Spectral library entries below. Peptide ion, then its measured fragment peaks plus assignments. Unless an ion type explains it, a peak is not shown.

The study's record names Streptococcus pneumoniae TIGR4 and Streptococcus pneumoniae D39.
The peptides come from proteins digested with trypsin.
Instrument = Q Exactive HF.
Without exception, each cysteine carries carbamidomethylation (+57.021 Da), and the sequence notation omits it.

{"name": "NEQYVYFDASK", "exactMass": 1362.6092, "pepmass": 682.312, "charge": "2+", "mz": [101.0712, 102.0551, 120.0810, 130.0849, 136.0747, 147.1123, 216.0974, 226.0816, 234.1447, 244.0915, 305.1804, 311.1397, 334.1408, 355.1280, 372.1483, 391.1937, 420.2097, 567.2733, 730.3403, 829.4062, 992.4672], "intensity": [51, 36, 20, 28, 83, 60, 77, 45, 55, 63, 59, 23, 16, 29, 58, 21, 58, 73, 100, 65, 37], "annotation": ["imm(Q)", "imm(E)", "imm(F)", "y1-NH3", "imm(Y)", "y1", "a2", "b2-H2O", "y2", "b2", "y3", "internal YF", "internal FDA", "b3-NH3", "b3", "internal QYV", "y4", "y5", "y6", "y7", "y8"]}
ID confidence: 0.99

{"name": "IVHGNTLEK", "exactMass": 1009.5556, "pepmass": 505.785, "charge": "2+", "mz": [72.0812, 86.0968, 102.0553, 110.0715, 129.1023, 130.0860, 147.1123, 185.1644, 195.0849, 237.1346, 255.1098, 258.1449, 273.1188, 276.1559, 309.1289, 332.2071, 350.2162, 390.7042, 399.7085, 410.1766, 449.2429, 490.2804, 604.3244, 622.3277, 661.3458, 798.4189, 897.4857], "intensity": [22, 80, 10, 70, 52, 27, 39, 50, 9, 11, 4, 22, 9, 13, 10, 7, 12, 5, 100, 16, 6, 6, 9, 9, 29, 17, 4], "annotation": ["imm(V)", "imm(L/I)", "imm(E)", "imm(H)", "y1-H2O", "y1-NH3", "y1", "a2", "internal HG", "y4-NH3²⁺", "internal GNT-H2O", "y2-H2O", "internal GNT", "y2", "internal HGN", "b3-H2O", "b3", "y7-H2O²⁺", "y7²⁺", "internal HGNT", "y8²⁺", "y4", "y5", "b6", "y6", "y7", "y8"]}
ID confidence: 0.99

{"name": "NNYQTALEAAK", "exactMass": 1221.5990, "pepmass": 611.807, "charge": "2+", "mz": [86.0976, 87.0560, 129.1040, 130.0877, 136.0755, 147.1136, 201.0983, 212.0672, 218.1509, 229.0918, 243.1351, 289.1896, 292.1313, 375.1341, 392.1598, 400.2143, 418.2317, 531.3113, 602.3495, 703.3920, 814.4147, 831.4567], "intensity": [26, 44, 34, 25, 100, 31, 20, 92, 23, 100, 20, 63, 20, 40, 29, 18, 28, 29, 31, 78, 44, 25], "annotation": ["imm(L/I)", "a1", "y1-H2O", "y1-NH3", "imm(Y)", "y1", "a2", "b2-NH3", "y2", "b2", "internal LE", "y3", "internal YQ", "b3-NH3", "b3", "y4-H2O", "y4", "y5", "y6", "y7", "y8-NH3", "y8"]}
ID confidence: 0.99

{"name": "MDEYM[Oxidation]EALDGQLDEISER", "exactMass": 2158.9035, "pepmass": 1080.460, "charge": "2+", "mz": [175.1174, 247.0707, 277.0856, 311.1073, 348.1204, 376.1204, 391.1902, 422.1382, 440.1462, 504.2749, 511.1859, 633.3189, 748.3445, 861.4321, 989.4839, 1046.5081, 1274.6226, 1345.6482, 1474.7113, 1557.7279], "intensity": [26, 26, 23, 15, 23, 31, 42, 18, 18, 26, 19, 45, 30, 15, 16, 100, 58, 41, 32, 23], "annotation": ["y1", "b2", "internal M[Oxidation]E", "internal YM[Oxidation]", "a3", "b3", "y3", "internal EYM[Oxidation]-H2O", "internal EYM[Oxidation]", "y4", "internal YM[Oxidation]EA", "y5", "y6", "y7", "y8", "y9", "y11", "y12", "y13", "y14-CH4SO"]}
ID confidence: 0.99

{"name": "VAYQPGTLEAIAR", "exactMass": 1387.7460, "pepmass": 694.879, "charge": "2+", "mz": [101.0700, 136.0757, 171.1127, 175.1194, 292.1275, 430.2750, 464.2666, 672.4052, 830.4749, 927.5289], "intensity": [7, 71, 12, 14, 23, 10, 13, 9, 9, 100], "annotation": ["imm(Q)", "imm(Y)", "b2", "y1", "internal YQ", "y4", "y9²⁺", "y6", "y8", "y9"]}
ID confidence: 0.99